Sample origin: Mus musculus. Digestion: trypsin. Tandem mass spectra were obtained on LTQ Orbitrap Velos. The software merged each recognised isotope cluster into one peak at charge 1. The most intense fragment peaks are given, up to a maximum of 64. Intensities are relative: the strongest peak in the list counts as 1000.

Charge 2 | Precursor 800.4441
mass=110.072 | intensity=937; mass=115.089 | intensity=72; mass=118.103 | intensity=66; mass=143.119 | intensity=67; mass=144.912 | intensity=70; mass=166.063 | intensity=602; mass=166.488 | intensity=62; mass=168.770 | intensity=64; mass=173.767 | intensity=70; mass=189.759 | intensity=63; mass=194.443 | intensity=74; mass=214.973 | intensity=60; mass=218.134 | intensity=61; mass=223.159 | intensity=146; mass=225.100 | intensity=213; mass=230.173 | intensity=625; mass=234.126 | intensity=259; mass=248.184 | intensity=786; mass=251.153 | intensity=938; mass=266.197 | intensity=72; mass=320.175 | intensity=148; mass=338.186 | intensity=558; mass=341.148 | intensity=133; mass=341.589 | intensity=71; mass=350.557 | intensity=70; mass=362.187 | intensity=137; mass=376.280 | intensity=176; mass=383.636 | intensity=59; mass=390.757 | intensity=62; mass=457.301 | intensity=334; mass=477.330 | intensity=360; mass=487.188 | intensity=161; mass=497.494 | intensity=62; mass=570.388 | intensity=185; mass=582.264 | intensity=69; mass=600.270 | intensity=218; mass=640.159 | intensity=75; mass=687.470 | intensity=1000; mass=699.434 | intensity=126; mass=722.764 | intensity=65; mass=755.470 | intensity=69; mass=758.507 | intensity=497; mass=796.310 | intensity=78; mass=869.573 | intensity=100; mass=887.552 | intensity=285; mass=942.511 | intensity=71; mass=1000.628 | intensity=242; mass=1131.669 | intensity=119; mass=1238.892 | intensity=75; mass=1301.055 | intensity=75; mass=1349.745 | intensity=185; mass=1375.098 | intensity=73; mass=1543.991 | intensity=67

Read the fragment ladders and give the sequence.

Taking the precursor at m/z 800.4441 with its charge of 2+, we get a neutral mass of 1598.874 Da.

The y ladder begins at 19.018 (water plus a proton) and is read from the C-terminus:
y1 376.280: +357.262 = K(+229.16)
y2 477.330: +101.050 = T
y4 687.470: +210.140 = perhaps L/I + P (order unknown)
y5 758.507: +71.037 = A
y6 887.552: +129.045 = E
y7 1000.628: +113.076 = L/I
y8 1131.669: +131.041 = M
y10 1349.745: +218.076 = perhaps A + M(+15.99), or M + S (order unknown)
Last y ion to MH+: 250.14 = perhaps H + L/I (order unknown)

b series (read from the N-terminus; start 1.007, a proton):
b2 251.153: +250.146 = perhaps H + L/I (order unknown)
b3 338.186: +87.033 = S
b5 600.270: +262.084 = perhaps D + F, or M + M (order unknown)

Between the cleavages of b 338.186 and y 1131.669, by the precursor mass: 131.03 = M

That gives (250.146 Da)SMMLEA(210.140 Da)TK(+229.16); these steps do not settle the rest. Mass does not tell L from I, so L stands for either.

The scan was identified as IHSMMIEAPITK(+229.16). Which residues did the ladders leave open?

- IH: calculated 250.143, observed 250.146
- PI: calculated 210.137, observed 210.140
Calculated mass 1598.873 Da; observed 1598.874 Da.

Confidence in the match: secure, 99%
Fragment annotation:
687.470: y4
251.153: b2
110.072: imm H
230.173: tag ion
338.186: b3
758.507: y5
477.330: y2
887.552: y6
1000.628: y7
600.270: b5
225.100: HS internal
1349.745: y10
376.280: y1
487.188: HSMM internal
320.175: b3-H2O
223.159: a2
1131.669: y8
582.264: b5-H2O